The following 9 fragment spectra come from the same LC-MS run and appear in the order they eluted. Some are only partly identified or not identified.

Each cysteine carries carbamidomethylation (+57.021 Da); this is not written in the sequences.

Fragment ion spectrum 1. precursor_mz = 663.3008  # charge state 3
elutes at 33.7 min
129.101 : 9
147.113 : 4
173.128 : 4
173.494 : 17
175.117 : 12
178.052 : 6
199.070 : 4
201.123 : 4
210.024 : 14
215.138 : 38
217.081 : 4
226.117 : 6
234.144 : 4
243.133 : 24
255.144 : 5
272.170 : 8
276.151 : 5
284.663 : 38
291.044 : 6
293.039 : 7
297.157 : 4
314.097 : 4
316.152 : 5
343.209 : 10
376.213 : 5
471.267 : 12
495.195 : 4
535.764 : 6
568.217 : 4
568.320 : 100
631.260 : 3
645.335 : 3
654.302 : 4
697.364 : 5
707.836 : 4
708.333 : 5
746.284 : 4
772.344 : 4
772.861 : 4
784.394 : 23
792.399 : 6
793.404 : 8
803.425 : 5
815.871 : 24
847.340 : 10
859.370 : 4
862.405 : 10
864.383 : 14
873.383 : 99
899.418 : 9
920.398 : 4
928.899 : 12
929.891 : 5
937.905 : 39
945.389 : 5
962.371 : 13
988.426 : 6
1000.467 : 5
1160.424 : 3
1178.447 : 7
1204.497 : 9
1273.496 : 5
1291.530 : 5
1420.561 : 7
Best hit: LEDSEREETDSEPQAPR
Certainty: 0.99
Could also be: none
Explained peaks: 568.32 y5, 873.38 y15++, 937.91 y16++, 284.66 y5++, 215.14 a2, 815.87 y14++, 243.13 b2, 784.39 y7, 864.38 y15-H2O++, 175.12 y1, 471.27 y4, 928.90 y16-H2O++, 343.21 y3, 899.42 y8, 1204.50 b10, 272.17 y2, 1420.56 b12, 988.43 b8, 226.12 internal-PQ, 697.36 y6, 255.14 y2-NH3, 708.33 y12++ M+1, 276.15 y5-NH3++, 1291.53 b11, 1000.47 y9, 217.08 internal-SE, 297.16 internal-PQA, 199.07 internal-SE-H2O, 707.84 y12++, 772.34 y13++, 859.37 b7

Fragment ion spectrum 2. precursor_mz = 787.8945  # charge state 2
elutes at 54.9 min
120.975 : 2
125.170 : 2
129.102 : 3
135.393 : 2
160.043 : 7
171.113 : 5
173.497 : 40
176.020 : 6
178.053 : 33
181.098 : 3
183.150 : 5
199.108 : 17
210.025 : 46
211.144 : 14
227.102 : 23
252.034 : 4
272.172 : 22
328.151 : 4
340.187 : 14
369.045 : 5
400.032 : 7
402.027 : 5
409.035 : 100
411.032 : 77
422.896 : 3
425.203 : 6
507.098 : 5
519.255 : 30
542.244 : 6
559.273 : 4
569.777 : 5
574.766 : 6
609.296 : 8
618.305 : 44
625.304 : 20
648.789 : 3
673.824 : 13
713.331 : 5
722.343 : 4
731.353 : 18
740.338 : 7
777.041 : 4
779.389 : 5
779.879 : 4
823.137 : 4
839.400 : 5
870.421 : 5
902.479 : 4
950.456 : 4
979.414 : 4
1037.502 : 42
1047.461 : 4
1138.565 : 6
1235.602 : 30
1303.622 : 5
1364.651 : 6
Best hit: IPEPTPTVDSHEPR
Certainty: 0.99
Could also be: none
Explained peaks: 618.31 y11++, 1235.60 y11, 519.26 y9++, 272.17 y2, 625.30 y5, 731.35 y13++, 340.19 b3, 211.14 b2, 673.82 y12-H2O++, 609.30 y11-H2O++, 740.34 y6, 1364.65 y12, 425.20 internal-PEPT, 183.15 a2, 1303.62 b12, 839.40 y7, 569.78 y10++, 328.15 internal-EPT, 722.34 y13-H2O++

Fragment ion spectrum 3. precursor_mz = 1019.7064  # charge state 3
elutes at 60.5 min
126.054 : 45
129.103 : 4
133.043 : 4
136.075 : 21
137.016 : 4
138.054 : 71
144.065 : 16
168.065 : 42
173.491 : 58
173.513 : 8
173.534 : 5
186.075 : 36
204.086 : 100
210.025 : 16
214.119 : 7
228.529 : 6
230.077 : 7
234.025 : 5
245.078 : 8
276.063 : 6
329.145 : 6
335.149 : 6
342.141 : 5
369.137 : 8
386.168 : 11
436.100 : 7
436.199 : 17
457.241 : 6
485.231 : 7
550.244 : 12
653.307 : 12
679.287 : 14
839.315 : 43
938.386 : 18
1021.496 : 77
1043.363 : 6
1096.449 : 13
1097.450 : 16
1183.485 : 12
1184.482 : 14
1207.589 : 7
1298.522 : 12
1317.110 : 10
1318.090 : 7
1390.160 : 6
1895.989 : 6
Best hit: VNDGVCDCCDGTDEYNSGTVCENTCR
Certainty: 0.90
Could also be: none
Explained peaks: 839.32 y6, 136.08 imm(Y), 938.39 y7, 436.20 y3, 1097.45 y9 M+1, 679.29 y5, 1184.48 y10 M+1, 1096.45 y9, 1183.49 y10, 550.24 y4, 386.17 b4, 369.14 b4-NH3, 436.10 internal-CDC, 214.12 b2, 485.23 b5, 457.24 a5, 329.15 b3, 335.15 y2, 133.04 imm(C(cam))

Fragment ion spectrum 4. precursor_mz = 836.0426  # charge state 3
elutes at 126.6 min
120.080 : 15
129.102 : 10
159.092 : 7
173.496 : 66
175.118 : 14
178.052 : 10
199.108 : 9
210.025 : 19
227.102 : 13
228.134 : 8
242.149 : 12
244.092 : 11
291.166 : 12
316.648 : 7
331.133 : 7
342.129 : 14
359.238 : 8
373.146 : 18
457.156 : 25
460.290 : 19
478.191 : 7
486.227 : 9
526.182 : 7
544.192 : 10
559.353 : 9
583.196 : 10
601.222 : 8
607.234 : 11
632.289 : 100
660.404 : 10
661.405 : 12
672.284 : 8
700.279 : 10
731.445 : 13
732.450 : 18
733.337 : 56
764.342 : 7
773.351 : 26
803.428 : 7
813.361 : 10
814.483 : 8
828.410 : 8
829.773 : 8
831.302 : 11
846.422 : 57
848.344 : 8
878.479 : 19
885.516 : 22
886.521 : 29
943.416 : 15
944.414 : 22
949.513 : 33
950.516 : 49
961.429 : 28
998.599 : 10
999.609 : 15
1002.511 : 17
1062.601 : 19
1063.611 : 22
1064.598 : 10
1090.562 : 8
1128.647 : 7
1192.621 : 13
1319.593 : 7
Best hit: EFNLDDNIPEDDSGVLTPEDSGK
Certainty: 0.90
Could also be: none
Explained peaks: 632.29 y6, 846.42 y8, 733.34 y7, 961.43 b8, 773.35 y15++, 457.16 internal-PEDD, 1002.51 y10, 943.42 b8-H2O, 120.08 imm(F), 342.13 internal-PED, 291.17 y3, 129.10 y1-H2O, 544.19 internal-PEDDS, 848.34 b7, 828.41 y8-H2O, 764.34 y15-H2O++, 1319.59 y13, 316.65 y6++
Looks chimeric with: FSNEEIAM(ox)ATVTALR, 2+, precursor 834.92. Ions: 175.12 y1, 359.24 y3, 460.29 y4, 478.19 b4, 559.35 y5, 607.23 b5, 660.40 y6, 731.45 y7, 878.48 y8, 949.51 y9, 1062.60 y10

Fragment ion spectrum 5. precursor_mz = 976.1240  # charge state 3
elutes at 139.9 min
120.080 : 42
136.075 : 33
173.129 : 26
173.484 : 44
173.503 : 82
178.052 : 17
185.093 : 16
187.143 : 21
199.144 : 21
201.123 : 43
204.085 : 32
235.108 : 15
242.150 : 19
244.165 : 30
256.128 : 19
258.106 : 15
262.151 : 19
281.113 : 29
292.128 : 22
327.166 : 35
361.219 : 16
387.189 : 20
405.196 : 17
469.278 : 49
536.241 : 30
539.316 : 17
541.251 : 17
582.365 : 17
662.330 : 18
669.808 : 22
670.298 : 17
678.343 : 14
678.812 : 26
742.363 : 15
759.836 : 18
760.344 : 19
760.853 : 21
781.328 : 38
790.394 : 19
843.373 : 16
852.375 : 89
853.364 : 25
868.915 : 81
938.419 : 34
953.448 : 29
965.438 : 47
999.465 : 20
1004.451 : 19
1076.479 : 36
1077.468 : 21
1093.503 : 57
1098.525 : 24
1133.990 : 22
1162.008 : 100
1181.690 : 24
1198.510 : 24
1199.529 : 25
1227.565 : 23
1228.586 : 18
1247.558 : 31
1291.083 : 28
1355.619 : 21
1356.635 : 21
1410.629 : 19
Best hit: DLNLERDNQEQYTTIQIANMMEEK
Certainty: 0.90
Could also be: none
Explained peaks: 852.38 y7, 1093.50 y9, 965.44 y8, 201.12 a2, 781.33 y6, 1076.48 y9-NH3, 136.08 imm(Y), 536.24 y4, 953.45 b8-NH3, 1098.53 b9, 1227.57 b10, 669.81 b11-NH3++, 1355.62 b11, 387.19 y3-H2O, 760.34 b12++ M+1, 759.84 b12++, 405.20 y3, 541.25 b9-NH3++

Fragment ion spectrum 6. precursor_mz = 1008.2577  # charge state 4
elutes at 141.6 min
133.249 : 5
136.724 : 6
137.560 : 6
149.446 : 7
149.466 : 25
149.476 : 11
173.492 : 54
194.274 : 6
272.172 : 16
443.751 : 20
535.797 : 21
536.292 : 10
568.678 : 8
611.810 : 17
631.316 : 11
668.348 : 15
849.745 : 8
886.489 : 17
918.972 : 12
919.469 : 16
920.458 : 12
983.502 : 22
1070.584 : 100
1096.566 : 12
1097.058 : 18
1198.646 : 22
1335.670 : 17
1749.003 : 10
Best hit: GVHKEGSLGDELLPLGYAEPEPQEGASAGAPSPTLELASR
Certainty: 0.60
Could also be: none
Explained peaks: 1070.58 y10, 983.50 b19++, 1198.65 y12, 535.80 y10++, 443.75 y8++, 611.81 b12++, 1335.67 b13, 886.49 y8, 919.47 b18++ M+1, 668.35 b13++, 918.97 b18++, 1096.57 b21++

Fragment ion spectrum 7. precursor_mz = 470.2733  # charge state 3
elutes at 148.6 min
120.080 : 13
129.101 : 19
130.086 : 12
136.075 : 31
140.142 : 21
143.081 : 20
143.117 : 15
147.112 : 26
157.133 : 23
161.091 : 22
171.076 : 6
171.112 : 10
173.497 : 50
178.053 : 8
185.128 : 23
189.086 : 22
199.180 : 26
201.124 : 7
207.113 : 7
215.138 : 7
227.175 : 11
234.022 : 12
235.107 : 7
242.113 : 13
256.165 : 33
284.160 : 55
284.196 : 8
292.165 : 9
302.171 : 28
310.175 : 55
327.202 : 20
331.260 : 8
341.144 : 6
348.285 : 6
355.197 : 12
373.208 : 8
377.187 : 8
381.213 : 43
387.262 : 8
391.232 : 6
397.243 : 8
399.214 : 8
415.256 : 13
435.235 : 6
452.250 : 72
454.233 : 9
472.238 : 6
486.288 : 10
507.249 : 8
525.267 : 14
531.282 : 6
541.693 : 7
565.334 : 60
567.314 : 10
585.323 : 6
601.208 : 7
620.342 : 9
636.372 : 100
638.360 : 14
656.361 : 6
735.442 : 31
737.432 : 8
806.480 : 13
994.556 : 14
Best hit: STLISTAVALAAYK
Certainty: 0.99
Could also be: none
Explained peaks: 636.37 y6, 452.25 y4, 565.33 y5, 310.18 y2, 284.16 b3-H2O, 381.21 y3, 256.17 internal-ALA, 735.44 y7, 136.08 imm(Y), 302.17 b3, 199.18 internal-LI-CO, 147.11 y1, 185.13 internal-AL, 157.13 internal-AL-CO, 161.09 a2, 189.09 b2, 143.08 internal-AA, 327.20 internal-ALAA, 129.10 y1-H2O, 143.12 internal-AV-CO, 994.56 y10, 806.48 y8, 415.26 b4, 130.09 y1-NH3, 227.18 internal-LI, 171.11 internal-AV, 292.17 y2-H2O, 373.21 internal-ISTA, 397.24 b4-H2O, 387.26 a4, 284.20 internal-VAL, 207.11 internal-AY-CO, 201.12 internal-IS, 235.11 internal-AY, 215.14 internal-TL, 656.36 b7-H2O, 585.32 b6-H2O, 171.08 b2-H2O

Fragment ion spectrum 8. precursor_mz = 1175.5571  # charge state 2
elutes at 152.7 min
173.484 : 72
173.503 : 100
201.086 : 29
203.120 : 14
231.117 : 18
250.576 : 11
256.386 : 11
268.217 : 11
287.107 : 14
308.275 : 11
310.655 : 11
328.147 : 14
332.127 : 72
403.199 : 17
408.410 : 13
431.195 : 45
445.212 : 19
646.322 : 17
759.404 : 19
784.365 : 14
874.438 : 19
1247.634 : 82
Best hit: AEMVVDPETMPYLDIANQTGR
Certainty: 0.90
Could also be: none
Explained peaks: 1247.63 y11, 332.13 b3, 431.20 b4, 201.09 b2, 445.21 internal-MVVD, 759.40 y7, 874.44 y8, 231.12 internal-MV, 403.20 a4, 646.32 y6, 203.12 internal-MV-CO, 328.15 internal-PET

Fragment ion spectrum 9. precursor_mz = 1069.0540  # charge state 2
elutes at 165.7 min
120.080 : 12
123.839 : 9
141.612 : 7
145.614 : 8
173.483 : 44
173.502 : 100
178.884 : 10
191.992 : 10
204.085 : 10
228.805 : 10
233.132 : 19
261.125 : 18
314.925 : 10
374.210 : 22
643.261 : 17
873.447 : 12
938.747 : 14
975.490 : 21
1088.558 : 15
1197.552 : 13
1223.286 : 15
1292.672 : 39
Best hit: M(ox)ILDSLGVGFLGTGTEVFHK
Certainty: 0.90
Could also be: none
Explained peaks: 1292.67 y12, 374.21 b3, 975.49 y9, 233.13 a2, 261.13 b2, 1088.56 y10, 120.08 imm(F), 873.45 y17-H2O++

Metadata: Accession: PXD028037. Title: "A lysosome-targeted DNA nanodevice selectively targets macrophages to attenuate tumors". This sample is of Mus musculus origin. The digestion used trypsin. The fragmentation method was HCD, and the measurements were made on Orbitrap Fusion Lumos.